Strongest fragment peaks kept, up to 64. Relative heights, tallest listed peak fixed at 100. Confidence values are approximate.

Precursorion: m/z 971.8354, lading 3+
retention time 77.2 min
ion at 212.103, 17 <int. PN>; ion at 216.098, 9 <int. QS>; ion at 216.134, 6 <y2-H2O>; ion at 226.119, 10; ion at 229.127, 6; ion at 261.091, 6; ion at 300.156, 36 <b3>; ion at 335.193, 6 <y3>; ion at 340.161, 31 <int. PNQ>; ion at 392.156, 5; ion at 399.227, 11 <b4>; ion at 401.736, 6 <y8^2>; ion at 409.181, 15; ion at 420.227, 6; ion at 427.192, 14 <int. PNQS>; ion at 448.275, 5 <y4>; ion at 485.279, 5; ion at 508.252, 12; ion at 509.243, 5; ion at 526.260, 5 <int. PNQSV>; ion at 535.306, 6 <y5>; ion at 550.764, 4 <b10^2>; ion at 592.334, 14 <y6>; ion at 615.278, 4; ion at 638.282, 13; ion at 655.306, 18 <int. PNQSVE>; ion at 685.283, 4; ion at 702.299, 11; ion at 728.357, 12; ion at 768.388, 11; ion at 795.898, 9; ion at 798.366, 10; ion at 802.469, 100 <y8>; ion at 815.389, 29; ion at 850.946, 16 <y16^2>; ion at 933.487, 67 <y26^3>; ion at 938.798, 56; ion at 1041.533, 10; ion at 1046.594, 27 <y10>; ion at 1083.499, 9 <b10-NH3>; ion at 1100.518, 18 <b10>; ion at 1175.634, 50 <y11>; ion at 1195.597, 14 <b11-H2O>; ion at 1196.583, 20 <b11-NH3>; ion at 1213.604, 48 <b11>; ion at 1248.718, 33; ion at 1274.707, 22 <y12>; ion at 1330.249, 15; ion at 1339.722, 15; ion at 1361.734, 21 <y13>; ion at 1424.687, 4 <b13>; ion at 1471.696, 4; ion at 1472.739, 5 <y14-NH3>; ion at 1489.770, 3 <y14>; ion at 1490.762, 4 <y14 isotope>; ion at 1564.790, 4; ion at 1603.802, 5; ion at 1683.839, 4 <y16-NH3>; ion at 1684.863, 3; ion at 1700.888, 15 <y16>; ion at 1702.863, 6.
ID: DALVSKDQNELPNQSVEIMPLGSLTSK
Chance of being right: 99%
Alternatives: nothing close
Formula: C124H209N33O45S; Calculated monoisotopic mass: 2912.4801 Da; Precursor mass error: +1.5 ppm; Explained intensity: 66%; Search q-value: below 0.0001; Protein match: Fanconi-associated nuclease 1 (Fan1, Q69ZT1); Residues: 133-159; Protein's organism: Mus musculus; Neutral mass: 2912.484 Da; Stretches of unproven order: A2-L3, S5-E10, P12-N13, I18-M19, P20-L21, T25-K27

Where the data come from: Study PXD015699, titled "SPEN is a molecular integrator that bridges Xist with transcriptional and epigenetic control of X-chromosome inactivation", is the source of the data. Material from Mus musculus was analysed. Recorded for this sample: material: nuclear extract; extract: GFP-trap immunoprecipitate. The sample was digested using trypsin. Data were collected with HCD fragmentation on Q Exactive HF-X.